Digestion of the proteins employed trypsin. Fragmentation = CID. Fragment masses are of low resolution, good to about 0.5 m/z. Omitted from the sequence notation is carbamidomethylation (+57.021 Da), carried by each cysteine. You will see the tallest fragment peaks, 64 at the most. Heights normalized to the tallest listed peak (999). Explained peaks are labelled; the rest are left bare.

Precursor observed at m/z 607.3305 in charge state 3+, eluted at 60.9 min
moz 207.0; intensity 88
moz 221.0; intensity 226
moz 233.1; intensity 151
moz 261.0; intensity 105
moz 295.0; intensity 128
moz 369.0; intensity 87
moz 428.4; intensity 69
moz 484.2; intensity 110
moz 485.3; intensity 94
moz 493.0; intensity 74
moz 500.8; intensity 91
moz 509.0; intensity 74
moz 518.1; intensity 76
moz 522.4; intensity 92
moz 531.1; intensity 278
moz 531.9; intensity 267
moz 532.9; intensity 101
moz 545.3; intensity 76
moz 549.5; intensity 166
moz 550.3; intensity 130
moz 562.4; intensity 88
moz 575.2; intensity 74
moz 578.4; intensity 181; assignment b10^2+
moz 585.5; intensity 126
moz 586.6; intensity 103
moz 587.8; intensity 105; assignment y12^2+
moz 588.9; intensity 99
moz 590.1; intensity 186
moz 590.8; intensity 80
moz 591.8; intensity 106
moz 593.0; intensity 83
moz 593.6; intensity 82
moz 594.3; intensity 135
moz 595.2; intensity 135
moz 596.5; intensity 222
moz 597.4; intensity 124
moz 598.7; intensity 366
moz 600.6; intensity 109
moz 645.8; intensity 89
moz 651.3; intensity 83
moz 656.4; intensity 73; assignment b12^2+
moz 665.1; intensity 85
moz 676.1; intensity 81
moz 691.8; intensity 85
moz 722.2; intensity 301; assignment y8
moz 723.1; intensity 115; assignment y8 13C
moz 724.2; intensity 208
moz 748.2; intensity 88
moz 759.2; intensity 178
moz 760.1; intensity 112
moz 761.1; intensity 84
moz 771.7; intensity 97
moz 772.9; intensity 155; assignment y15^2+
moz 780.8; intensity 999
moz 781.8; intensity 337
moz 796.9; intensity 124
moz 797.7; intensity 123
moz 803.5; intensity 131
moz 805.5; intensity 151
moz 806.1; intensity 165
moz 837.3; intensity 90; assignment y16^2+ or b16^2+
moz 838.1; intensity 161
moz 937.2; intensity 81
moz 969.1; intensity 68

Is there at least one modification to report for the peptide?
None to report.

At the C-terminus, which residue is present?
It is lysine (K).

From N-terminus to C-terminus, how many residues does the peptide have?
17 amino acid residues.

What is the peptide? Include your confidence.
FKPCIIPLEGGVASGFK
Certainty: high, 99%

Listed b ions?
b10 and b12.

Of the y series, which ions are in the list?
y8, y12 and y15.